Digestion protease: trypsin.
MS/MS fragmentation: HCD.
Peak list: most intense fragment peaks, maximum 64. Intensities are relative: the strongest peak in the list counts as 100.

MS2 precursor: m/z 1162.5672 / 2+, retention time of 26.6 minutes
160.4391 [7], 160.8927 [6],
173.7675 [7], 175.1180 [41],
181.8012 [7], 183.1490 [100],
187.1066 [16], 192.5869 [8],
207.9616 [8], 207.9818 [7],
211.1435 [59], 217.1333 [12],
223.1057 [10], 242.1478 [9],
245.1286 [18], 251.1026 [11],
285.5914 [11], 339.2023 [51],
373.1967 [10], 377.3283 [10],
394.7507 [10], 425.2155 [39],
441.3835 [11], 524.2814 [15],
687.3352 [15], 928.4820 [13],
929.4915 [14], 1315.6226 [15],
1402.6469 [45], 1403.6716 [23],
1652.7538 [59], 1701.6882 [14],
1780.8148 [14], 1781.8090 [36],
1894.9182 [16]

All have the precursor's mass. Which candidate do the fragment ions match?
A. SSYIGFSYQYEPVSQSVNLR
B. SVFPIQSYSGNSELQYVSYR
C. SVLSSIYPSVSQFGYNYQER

The answer is B.

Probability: 99%
Fragment assignments:
175.1180 y1
187.1066 b2
339.2023 int PIQ
425.2155 y3
524.2814 y4
687.3352 y5
928.4820 y7
929.4915 y7 13C
1315.6226 y11
1402.6469 y12
1652.7538 y14
1780.8148 y15